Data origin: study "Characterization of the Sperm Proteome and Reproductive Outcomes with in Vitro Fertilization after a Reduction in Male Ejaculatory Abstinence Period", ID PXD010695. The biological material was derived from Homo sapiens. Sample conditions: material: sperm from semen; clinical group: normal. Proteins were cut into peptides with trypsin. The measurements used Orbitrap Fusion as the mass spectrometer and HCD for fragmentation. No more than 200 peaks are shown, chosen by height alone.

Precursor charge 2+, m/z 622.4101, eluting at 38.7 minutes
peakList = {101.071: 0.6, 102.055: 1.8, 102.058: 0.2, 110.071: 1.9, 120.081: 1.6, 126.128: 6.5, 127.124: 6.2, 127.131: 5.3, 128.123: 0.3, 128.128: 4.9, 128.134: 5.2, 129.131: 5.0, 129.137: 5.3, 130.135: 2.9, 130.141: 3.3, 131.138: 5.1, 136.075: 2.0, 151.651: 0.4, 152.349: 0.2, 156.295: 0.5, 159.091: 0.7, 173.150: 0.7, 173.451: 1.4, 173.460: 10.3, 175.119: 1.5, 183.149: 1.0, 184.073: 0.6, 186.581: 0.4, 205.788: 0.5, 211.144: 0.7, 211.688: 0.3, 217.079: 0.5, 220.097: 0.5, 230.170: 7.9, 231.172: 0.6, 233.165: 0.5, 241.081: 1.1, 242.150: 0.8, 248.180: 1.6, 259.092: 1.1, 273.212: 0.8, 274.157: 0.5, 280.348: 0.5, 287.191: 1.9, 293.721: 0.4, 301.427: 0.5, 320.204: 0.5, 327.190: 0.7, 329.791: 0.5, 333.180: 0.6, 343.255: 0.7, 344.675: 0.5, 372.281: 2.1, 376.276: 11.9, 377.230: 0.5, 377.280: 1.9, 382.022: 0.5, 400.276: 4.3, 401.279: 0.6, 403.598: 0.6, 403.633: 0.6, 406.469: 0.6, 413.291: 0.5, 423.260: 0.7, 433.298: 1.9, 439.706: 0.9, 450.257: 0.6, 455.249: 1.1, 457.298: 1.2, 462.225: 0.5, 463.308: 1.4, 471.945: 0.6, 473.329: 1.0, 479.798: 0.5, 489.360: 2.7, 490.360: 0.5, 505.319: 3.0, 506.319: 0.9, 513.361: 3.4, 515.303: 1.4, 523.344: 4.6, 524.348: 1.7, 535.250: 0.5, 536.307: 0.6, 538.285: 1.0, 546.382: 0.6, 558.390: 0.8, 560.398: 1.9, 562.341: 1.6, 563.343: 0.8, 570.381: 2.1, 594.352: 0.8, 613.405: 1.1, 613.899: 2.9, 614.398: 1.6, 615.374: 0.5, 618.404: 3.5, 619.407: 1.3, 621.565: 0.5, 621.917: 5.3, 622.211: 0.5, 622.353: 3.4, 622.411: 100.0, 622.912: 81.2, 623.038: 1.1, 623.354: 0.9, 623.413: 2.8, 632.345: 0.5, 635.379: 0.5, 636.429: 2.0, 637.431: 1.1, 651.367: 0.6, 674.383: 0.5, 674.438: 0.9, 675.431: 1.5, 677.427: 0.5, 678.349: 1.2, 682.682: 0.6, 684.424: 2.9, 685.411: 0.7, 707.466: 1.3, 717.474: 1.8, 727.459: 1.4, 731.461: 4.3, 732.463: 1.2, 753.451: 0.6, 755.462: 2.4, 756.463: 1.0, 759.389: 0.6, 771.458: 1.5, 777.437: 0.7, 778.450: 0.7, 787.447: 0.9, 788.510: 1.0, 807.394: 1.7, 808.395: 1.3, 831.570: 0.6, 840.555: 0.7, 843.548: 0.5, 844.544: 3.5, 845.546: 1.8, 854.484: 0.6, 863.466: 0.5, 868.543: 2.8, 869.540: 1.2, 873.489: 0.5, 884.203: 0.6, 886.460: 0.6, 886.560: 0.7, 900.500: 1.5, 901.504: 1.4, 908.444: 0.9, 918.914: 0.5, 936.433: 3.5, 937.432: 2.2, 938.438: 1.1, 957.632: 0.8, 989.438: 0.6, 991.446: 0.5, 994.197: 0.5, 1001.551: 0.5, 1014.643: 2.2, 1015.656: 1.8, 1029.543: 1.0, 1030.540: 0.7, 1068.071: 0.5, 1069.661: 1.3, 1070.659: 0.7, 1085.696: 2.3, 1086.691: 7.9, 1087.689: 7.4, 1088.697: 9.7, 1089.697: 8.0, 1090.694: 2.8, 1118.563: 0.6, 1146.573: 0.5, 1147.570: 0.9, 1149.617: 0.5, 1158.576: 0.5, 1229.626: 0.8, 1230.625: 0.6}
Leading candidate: [TMT6plex]-GILGNAIK[TMT6plex]
Conf.: confident
Mods: a TMT 6/10/11-plex tag on the N-terminus and a TMT 6/10/11-plex tag on K8
Precursor error: -0.7 ppm
Peak identities: 376.276 -> y1 +K[TMT6plex], 489.360 -> y2 +I, 560.398 -> y3 +A, 674.438 -> y4 +N, 731.461 -> y5 +G, 844.544 -> y6 +L, 957.632 -> y7 +I, 287.191 -> b1 +[TMT6plex]-G, 400.276 -> b2 +I, 513.361 -> b3 +L, 570.381 -> b4 +G, 684.424 -> b5 +N, 755.462 -> b6 +A, 868.543 -> b7 +I, 372.281 -> a2, 840.555 -> a7, 613.405 -> parent-H2O 2+, 613.899 -> parent-NH3 2+, 622.411 -> parent 2+, 230.170 -> whole tag, 126.128 -> reporter ion, 127.124 -> reporter ion, 127.131 -> reporter ion, 128.123 -> reporter ion, 128.128 -> reporter ion, 128.134 -> reporter ion, 129.131 -> reporter ion, 129.137 -> reporter ion, 130.135 -> reporter ion, 130.141 -> reporter ion, 131.138 -> reporter ion, 231.172 -> whole tag 13C, 377.280 -> y1 13C, 401.279 -> b2 13C, 490.360 -> y2 13C, 614.398 -> parent-NH3 2+ 13C, 622.912 -> parent 2+ 13C, 623.413 -> parent 2+ 13C2, 732.463 -> y5 13C, 756.463 -> b6 13C, 845.546 -> y6 13C, 869.540 -> b7 13C